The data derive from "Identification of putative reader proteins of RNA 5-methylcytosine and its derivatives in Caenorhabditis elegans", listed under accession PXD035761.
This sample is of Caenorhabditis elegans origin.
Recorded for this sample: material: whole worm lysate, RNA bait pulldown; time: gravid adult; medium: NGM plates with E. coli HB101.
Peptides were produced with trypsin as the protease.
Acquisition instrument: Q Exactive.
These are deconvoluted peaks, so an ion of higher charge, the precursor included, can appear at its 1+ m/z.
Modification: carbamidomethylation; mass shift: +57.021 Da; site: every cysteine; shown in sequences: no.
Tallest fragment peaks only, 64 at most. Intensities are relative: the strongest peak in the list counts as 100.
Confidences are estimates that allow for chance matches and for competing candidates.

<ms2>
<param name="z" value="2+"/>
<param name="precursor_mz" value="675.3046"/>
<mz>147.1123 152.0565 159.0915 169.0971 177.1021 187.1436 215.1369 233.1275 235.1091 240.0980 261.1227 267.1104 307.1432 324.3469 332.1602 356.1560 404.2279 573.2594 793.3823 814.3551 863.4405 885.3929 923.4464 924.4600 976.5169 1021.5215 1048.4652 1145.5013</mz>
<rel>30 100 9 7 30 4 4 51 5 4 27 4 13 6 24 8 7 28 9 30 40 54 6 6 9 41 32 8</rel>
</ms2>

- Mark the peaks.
  147.1123: y1 | 177.1021: a2 | 307.1432: y2 | 332.1602: internal PYA | 573.2594: y9++ | 814.3551: y6 | 885.3929: y7 | 1048.4652: y8 | 1145.5013: y9

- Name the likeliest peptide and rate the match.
  * GFPYATCFVCK (very high, 99%)

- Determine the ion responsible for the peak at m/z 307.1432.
  m/z 307.1432 is identified as y2, representing the last 2 residues (CK), charge 1+.

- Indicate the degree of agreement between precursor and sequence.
  The calculated m/z is 675.3045, so the error is +0.2 ppm.

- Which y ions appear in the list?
  y1, y2, y6, y7, y8 and y9.